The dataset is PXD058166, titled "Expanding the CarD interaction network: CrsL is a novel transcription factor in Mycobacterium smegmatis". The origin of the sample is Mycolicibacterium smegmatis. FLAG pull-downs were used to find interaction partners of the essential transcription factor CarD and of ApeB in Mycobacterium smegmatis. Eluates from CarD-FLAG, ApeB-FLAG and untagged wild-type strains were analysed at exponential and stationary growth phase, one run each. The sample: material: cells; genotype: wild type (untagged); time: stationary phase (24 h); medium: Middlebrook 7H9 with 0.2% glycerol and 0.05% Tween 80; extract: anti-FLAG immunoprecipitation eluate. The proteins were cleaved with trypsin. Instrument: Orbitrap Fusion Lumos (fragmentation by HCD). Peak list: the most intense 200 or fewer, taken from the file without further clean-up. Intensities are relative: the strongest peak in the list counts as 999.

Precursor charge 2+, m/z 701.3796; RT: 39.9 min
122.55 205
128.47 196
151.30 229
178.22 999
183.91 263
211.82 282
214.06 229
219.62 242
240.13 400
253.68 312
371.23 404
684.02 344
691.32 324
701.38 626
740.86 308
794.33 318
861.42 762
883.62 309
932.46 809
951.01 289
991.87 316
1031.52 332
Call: VSAIVAGIAEGC[Carbamidomethyl]VR
Estimated probability: 90%
PTMs: carbamidomethylation on C12
Precursor mass error: +0.0 ppm
Intensity explained: 36%
Cleavages seen: 4 of 13
Order taken from the database: V1-I4, G7-I8, A9-R14
Marked peaks:
m/z 240.13: b3-18
m/z 371.23: b4
m/z 691.32: y6
m/z 861.42: y8
m/z 932.46: y9
m/z 1031.52: y10